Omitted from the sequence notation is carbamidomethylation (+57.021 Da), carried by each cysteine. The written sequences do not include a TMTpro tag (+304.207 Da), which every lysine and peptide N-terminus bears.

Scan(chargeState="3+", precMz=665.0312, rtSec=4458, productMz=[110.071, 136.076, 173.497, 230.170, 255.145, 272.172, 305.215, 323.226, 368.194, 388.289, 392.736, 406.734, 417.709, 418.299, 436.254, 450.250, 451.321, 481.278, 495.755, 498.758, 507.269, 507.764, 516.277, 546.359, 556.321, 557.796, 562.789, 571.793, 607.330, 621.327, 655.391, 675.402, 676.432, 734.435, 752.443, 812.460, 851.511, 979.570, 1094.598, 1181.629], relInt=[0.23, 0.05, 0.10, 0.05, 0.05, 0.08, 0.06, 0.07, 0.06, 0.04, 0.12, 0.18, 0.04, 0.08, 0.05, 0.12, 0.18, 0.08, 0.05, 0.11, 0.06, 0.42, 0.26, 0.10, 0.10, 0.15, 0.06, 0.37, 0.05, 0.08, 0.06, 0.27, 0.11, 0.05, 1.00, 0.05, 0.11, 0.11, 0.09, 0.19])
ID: IQEHSDQVPVGNIPR, near certain
Modifications: only the fixed ones
Formula: C80[13C]7H142N24[15N]2O27
Theoretical neutral mass: 1992.0713 Da
Intensity explained: 73%
Bond coverage: 11 of 14
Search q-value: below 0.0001
Source protein: DNA replication licensing factor MCM7 (Mcm7, Q61881)
Precursor neutral mass: 1992.072 Da
Fragment ions: 752.443: y7; 507.764: b6++; 571.793: b7++; 675.402: b3; 110.071: immonium H; 1181.629: y11; 406.734: b4++; 450.250: b5++; 979.570: y9; 498.758: b6-H2O++; 851.511: y8; 556.321: y5; 546.359: b2; 1094.598: y10; 621.327: b8++; 418.299: b1; 481.278: int. PVGNI; 272.172: y2; 368.194: int. PVGN; 305.215: tag ion; 562.789: b7-H2O++; 655.391: y6; 812.460: b4; 255.145: y2-NH3

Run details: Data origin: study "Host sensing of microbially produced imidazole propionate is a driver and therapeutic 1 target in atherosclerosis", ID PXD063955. Sample organism: Mus musculus. Digestion protease: trypsin. Run on Orbitrap Fusion, fragmented with HCD.